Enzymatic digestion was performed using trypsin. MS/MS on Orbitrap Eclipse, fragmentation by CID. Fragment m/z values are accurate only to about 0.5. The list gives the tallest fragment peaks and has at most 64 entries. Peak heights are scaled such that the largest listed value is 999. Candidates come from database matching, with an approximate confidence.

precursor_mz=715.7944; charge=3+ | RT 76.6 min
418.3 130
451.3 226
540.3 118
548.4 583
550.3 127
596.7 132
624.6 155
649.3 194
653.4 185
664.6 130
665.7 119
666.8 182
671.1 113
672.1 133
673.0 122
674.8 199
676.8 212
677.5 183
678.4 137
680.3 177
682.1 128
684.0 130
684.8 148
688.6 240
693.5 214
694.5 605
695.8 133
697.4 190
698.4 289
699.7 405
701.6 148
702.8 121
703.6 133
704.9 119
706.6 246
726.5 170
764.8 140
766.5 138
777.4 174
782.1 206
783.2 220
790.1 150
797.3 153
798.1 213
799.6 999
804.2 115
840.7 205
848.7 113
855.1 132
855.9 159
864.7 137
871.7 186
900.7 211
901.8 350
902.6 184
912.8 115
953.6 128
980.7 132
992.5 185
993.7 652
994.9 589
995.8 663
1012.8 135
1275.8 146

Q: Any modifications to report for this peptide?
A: Yes, the following: a TMTpro tag on the N-terminus, carbamidomethylation on C3, a TMTpro tag on K8 and a TMTpro tag on K10.

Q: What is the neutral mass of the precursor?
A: Multiplying (m/z − 1.00728) by 3 gives a neutral mass of 2144.361 Da.

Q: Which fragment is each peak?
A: 451.3 = y1, 548.4 = y2, 980.7 = y3, 653.4 = y6 2+, 790.1 = y8 2+, 871.7 = y9 2+, 953.6 = b5, 799.6 = b8 2+

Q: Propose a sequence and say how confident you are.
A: (tmtpro)-VYC(cam)IILVK(tmtpro)PK(tmtpro) (99%)

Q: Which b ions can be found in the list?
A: b5 and b8.

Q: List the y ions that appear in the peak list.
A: y1, y2, y3, y6, y8 and y9.

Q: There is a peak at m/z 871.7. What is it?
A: The peak at m/z 871.7 belongs to y9 2+, i.e. the last 9 residues (YCIILVKPK), charge 2+.